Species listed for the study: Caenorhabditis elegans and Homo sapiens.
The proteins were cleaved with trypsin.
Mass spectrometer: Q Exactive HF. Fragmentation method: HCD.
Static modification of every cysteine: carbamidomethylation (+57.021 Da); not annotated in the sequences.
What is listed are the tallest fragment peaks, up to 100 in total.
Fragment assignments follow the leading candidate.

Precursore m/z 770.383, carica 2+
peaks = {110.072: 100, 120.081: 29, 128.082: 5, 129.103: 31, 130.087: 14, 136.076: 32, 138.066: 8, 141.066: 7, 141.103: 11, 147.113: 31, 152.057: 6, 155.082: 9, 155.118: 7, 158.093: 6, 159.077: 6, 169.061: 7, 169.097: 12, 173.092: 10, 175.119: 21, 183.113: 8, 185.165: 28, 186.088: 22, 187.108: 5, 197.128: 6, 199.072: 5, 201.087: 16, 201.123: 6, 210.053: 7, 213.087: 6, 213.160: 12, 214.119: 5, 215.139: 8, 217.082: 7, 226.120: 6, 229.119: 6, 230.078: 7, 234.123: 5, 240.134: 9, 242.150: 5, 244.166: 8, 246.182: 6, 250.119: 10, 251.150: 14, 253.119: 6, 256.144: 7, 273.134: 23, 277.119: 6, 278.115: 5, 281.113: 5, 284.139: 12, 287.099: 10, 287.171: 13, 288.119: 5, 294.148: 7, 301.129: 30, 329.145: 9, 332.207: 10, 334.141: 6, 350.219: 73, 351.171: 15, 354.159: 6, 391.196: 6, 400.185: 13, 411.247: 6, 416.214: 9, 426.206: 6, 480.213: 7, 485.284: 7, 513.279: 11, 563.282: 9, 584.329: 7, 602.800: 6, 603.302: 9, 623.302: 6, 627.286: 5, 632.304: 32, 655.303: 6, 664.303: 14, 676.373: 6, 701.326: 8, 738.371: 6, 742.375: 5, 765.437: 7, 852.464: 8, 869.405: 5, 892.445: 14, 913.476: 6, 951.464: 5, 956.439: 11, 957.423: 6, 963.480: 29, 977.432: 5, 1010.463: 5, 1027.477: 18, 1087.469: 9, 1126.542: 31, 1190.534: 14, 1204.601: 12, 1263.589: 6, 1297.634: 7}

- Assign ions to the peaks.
  imm. H 110.072, b3 350.219, y11-CH4SO++ 632.304, imm. Y 136.076, y10-CH4SO 1126.542, y1-H2O 129.103, y1 147.113, y9-CH4SO 963.480, imm. F 120.081, a2 185.165, y9 1027.477, y3 351.171, y11++ 664.303, y1-NH3 130.087, y10 1190.534, y8-CH4SO 892.445, y3-CH4SO 287.171, b2 213.160, y8 956.439, b4 513.279, b3-H2O 332.207, y4-CH4SO 416.214, y5-CH4SO 563.282, y4 480.213, y2 294.148, a4 485.284, y11-H2O++ 655.303, b8 913.476, y3-NH3 334.141, y7-H2O++ 426.206, y2-NH3 277.119, y5 627.286, internal ASE 288.119, y7 869.405

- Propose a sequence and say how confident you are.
  VLHYASELFEGM(ox)K
Certainty: secure, 99%

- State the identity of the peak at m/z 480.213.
  For m/z 480.213, the assignment is y4: the last 4 residues (EGMK), charge 1+.